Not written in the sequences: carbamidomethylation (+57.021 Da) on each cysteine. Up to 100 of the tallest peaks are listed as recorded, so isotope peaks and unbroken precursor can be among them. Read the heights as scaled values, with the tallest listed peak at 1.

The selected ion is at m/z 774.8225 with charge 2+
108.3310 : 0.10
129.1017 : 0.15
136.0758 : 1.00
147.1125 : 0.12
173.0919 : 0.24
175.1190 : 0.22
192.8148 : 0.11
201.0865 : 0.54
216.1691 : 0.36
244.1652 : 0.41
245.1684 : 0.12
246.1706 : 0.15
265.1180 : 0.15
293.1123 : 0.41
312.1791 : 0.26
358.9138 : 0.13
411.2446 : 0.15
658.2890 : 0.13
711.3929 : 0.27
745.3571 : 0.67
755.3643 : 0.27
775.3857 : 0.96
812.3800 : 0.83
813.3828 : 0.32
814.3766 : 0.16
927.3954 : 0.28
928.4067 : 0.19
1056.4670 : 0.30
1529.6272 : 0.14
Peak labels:
ion	m/z
Imm-Y	136.0758
a2	173.0919
y1	175.1190
b2	201.0865
int EY-CO	265.1180
int EY	293.1123
y2	312.1791
y3	411.2446
y6	755.3643
y7	812.3800
y7 iso1	813.3828
y8	927.3954
y8 iso1	928.4067
y9	1056.4670
Matches:
  AEYEEDGPSCVHR (prob. 99%)
Modifications: only the fixed ones
Precursor mass error: -0.4 ppm
Share of listed intensity explained: 56%
Cleavages seen: 8 of 12
Organism: Anncaliia algerae
Observed mass: 1547.630 Da

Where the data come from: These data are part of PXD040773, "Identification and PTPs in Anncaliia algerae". The biological material was derived from Anncaliia algerae. Experimental condition: material: purified polar tubes from germinated spores; extract: 2.5% SDS extract. Proteins were proteolysed with trypsin. Instrument used: Q Exactive HF. Fragmentation used: HCD.